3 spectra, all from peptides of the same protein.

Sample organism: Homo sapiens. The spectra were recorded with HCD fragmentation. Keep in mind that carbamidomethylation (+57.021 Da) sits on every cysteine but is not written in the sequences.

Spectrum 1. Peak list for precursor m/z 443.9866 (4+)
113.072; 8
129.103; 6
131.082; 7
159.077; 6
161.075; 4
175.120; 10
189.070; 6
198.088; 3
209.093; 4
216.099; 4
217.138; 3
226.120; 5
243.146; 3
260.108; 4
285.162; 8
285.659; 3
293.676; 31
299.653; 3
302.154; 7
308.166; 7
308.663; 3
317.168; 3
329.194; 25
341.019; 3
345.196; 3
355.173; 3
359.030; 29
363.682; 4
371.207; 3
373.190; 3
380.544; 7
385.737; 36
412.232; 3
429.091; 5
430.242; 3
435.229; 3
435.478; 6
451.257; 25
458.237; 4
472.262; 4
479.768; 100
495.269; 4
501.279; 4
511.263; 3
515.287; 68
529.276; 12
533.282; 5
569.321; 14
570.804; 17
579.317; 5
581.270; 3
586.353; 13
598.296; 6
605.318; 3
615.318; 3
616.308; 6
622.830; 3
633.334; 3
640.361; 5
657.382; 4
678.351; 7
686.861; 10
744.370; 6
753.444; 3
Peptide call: GTNKGASQAGMLAPGTRR [confident]
Peak identities:
113.072; 8 [unknown]
129.103; 6 [unknown]
131.082; 7 [a2]
159.077; 6 [b2]
161.075; 4 [GM-CO internal]
175.120; 10 [y1]
189.070; 6 [GM internal]
198.088; 3 [TN-H2O internal]
209.093; 4 [unknown]
216.099; 4 [TN internal]
217.138; 3 [unknown]
226.120; 5 [APG internal]
243.146; 3 [NK internal]
260.108; 4 [AGM internal]
285.162; 8 [y5-NH3^2+]
285.659; 3 [unknown]
293.676; 31 [y5^2+]
299.653; 3 [b7-H2O^2+]
302.154; 7 [GML internal]
308.166; 7 [unknown]
308.663; 3 [unknown]
317.168; 3 [unknown]
329.194; 25 [y6^2+]
341.019; 3 [unknown]
345.196; 3 [unknown]
355.173; 3 [unknown]
359.030; 29 [unknown]
363.682; 4 [b8-H2O^2+]
371.207; 3 [NKGA internal]
373.190; 3 [AGML internal]
380.544; 7 [unknown]
385.737; 36 [y7^2+]
412.232; 3 [PGTR internal]
429.091; 5 [unknown]
430.242; 3 [a5]
435.229; 3 [unknown]
435.478; 6 [unknown]
451.257; 25 [y8^2+]
458.237; 4 [b5]
472.262; 4 [y4-NH3]
479.768; 100 [y9^2+]
495.269; 4 [unknown]
501.279; 4 [a6]
511.263; 3 [b6-H2O]
515.287; 68 [y10^2+]
529.276; 12 [b6]
533.282; 5 [unknown]
569.321; 14 [y5-NH3]
570.804; 17 [y11-NH3^2+]
579.317; 5 [y11^2+]
581.270; 3 [unknown]
586.353; 13 [unknown]
598.296; 6 [b7-H2O]
605.318; 3 [unknown]
615.318; 3 [unknown]
616.308; 6 [b7]
622.830; 3 [y12^2+]
633.334; 3 [unknown]
640.361; 5 [y6-NH3]
657.382; 4 [y6]
678.351; 7 [y14-NH3^2+]
686.861; 10 [y14^2+]
744.370; 6 [b8]
753.444; 3 [y7-NH3]

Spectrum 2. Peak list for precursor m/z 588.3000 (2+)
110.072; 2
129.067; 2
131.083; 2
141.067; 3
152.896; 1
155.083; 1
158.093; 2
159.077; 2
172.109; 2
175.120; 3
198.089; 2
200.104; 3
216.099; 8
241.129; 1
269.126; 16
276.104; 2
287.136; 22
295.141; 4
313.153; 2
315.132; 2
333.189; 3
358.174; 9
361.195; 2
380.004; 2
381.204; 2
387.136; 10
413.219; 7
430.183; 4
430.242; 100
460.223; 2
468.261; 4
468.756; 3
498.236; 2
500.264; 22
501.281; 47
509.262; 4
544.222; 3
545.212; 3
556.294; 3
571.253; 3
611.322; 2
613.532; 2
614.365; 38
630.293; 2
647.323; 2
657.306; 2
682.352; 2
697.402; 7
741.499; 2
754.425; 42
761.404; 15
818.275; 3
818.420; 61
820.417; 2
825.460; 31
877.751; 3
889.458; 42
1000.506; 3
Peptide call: ASQAGM[Oxidation]LAPGTR [confident]
Peak identities:
110.072; 2 [unknown]
129.067; 2 [AG internal]
131.083; 2 [a2]
141.067; 3 [b2-H2O]
152.896; 1 [unknown]
155.083; 1 [PG internal]
158.093; 2 [y1-NH3]
159.077; 2 [b2]
172.109; 2 [QA-CO internal]
175.120; 3 [y1]
198.089; 2 [SQ-H2O internal]
200.104; 3 [QA internal]
216.099; 8 [SQ internal]
241.129; 1 [unknown]
269.126; 16 [b3-H2O]
276.104; 2 [AGM[Oxidation] internal]
287.136; 22 [b3]
295.141; 4 [unknown]
313.153; 2 [unknown]
315.132; 2 [unknown]
333.189; 3 [y3]
358.174; 9 [b4]
361.195; 2 [unknown]
380.004; 2 [unknown]
381.204; 2 [y7^2+]
387.136; 10 [unknown]
413.219; 7 [y4-NH3]
430.183; 4 [unknown]
430.242; 100 [y4]
460.223; 2 [unknown]
468.261; 4 [unknown]
468.756; 3 [unknown]
498.236; 2 [b6-CH4SO]
500.264; 22 [unknown]
501.281; 47 [y5]
509.262; 4 [y10^2+]
544.222; 3 [b6-H2O]
545.212; 3 [unknown]
556.294; 3 [unknown]
571.253; 3 [unknown]
611.322; 2 [unknown]
613.532; 2 [unknown]
614.365; 38 [y6]
630.293; 2 [unknown]
647.323; 2 [unknown]
657.306; 2 [b7-H2O]
682.352; 2 [b8-CH4SO]
697.402; 7 [y7-CH4SO]
741.499; 2 [unknown]
754.425; 42 [y8-CH4SO]
761.404; 15 [y7]
818.275; 3 [unknown]
818.420; 61 [y8]
820.417; 2 [unknown]
825.460; 31 [y9-CH4SO]
877.751; 3 [unknown]
889.458; 42 [y9]
1000.506; 3 [unknown]

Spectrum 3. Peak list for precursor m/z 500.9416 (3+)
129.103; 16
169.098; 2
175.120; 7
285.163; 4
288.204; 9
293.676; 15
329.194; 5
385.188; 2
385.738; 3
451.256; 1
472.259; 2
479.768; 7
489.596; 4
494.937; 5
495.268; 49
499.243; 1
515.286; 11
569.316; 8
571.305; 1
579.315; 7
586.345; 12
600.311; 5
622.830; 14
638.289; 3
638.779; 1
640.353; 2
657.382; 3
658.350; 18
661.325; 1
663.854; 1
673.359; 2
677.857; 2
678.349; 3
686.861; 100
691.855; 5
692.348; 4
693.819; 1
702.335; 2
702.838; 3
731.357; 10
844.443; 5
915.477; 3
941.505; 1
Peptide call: KGASQAGMLAPGTRR [confident]
Peak identities:
129.103; 16 [unknown]
169.098; 2 [b2-NH3]
175.120; 7 [y1]
285.163; 4 [y5-NH3^2+]
288.204; 9 [unknown]
293.676; 15 [y5^2+]
329.194; 5 [y6^2+]
385.188; 2 [unknown]
385.738; 3 [y7^2+]
451.256; 1 [y8^2+]
472.259; 2 [unknown]
479.768; 7 [y9^2+]
489.596; 4 [unknown]
494.937; 5 [prec-H2O^3+]
495.268; 49 [prec-NH3^3+]
499.243; 1 [unknown]
515.286; 11 [y10^2+]
569.316; 8 [y5-NH3]
571.305; 1 [unknown]
579.315; 7 [y11^2+]
586.345; 12 [y5]
600.311; 5 [b7]
622.830; 14 [y12^2+]
638.289; 3 [unknown]
638.779; 1 [unknown]
640.353; 2 [y6-NH3]
657.382; 3 [y6]
658.350; 18 [y13^2+]
661.325; 1 [unknown]
663.854; 1 [b14^2+]
673.359; 2 [unknown]
677.857; 2 [y14-H2O^2+]
678.349; 3 [y14-NH3^2+]
686.861; 100 [y14^2+]
691.855; 5 [unknown]
692.348; 4 [unknown]
693.819; 1 [unknown]
702.335; 2 [unknown]
702.838; 3 [unknown]
731.357; 10 [b8]
844.443; 5 [b9]
915.477; 3 [b10]
941.505; 1 [y9-NH3]

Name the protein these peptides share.
Calponin-3 (CNN3, Q15417).

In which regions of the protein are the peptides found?
GTNKGASQAGMLAPGTRR (209-226), KGASQAGMLAPGTRR (212-226), ASQAGMLAPGTR (214-225).

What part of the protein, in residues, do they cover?
Sequence coverage is 5% (18 of 329 residues).